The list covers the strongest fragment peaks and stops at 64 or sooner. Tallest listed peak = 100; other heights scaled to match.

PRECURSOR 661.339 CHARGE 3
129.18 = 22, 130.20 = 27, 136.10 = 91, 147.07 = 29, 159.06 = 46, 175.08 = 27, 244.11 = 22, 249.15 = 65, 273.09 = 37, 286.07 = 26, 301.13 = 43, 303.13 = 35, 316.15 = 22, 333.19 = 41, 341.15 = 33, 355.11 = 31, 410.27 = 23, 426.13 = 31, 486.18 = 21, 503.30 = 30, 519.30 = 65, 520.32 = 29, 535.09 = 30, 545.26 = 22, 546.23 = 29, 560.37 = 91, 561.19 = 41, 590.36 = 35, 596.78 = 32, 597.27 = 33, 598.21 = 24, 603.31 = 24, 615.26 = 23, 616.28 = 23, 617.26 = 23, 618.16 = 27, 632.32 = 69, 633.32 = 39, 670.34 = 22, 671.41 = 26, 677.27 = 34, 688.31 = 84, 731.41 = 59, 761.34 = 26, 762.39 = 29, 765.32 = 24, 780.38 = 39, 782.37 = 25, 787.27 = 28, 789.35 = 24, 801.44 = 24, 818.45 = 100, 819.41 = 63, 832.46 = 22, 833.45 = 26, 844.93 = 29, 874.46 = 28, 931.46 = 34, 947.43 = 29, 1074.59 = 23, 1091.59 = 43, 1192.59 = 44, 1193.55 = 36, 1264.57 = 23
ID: LYQENAATC[+57.0215]ISVLTDRK
Confidence: 0.99
Chemical formula: C84H140N24O29S | Calculated mass: 1980.9939 Da | Share of listed intensity explained: 41% | From protein: Indole-3-glycerol phosphate synthase (trpC, Q10ZM7) | Location: 107-123 | Species: Trichodesmium erythraeum | Residues whose order the peaks leave open: L1-Q3, E4-A7, T14-D15
Matched peaks:
  136.10 imm. Y
  147.07 y1
  249.15 a2
  286.07 y2-NH3
  303.13 y2
  519.30 y4
  520.32 y4 isotope
  546.23 y9++
  597.27 y10++
  615.26 y5-NH3
  632.32 y5
  731.41 y6
  762.39 a7
  789.35 y14++
  801.44 y7-NH3
  818.45 y7
  819.41 y7 isotope
  931.46 y8
  1091.59 y9
  1192.59 y10
  1193.55 y10 isotope

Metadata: Sample species: Trichodesmium erythraeum IMS101. Experimental condition: strain: IMS101. The peptides come from proteins digested with trypsin. Tandem mass spectra were obtained on Orbitrap Fusion. Expect fragment mass errors of up to 0.5 m/z.